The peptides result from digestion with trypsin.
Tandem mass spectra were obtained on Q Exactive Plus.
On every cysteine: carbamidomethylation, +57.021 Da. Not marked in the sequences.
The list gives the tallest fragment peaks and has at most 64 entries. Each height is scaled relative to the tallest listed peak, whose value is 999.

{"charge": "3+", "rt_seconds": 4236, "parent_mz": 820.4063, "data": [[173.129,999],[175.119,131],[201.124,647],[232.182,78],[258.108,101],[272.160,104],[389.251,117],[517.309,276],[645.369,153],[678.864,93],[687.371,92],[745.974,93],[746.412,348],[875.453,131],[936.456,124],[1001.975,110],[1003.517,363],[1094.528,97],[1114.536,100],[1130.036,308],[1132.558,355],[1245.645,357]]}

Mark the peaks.
a(2) = 173.129, y(1) = 175.119, b(2) = 201.124, internal-QE = 258.108, b(3) = 272.160, y(3) = 389.251, y(4) = 517.309, y(5) = 645.369, y(11)-NH3 2+ = 678.864, y(11) 2+ = 687.371, y(6) = 746.412, y(7) = 875.453, y(8) = 1003.517, y(18) 2+ = 1094.528, y(19) 2+ = 1130.036, y(9) = 1132.558, y(10) = 1245.645

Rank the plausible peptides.
SLAGQDQEEQKLEQETQQTLR
Assignment confidence: high

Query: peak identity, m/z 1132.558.
m/z 1132.558 is due to y(9), that is, the last 9 residues (EQETQQTLR), charge 1+.

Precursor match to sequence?
The m/z should be 820.4051 in theory, so the error is +1.4 ppm.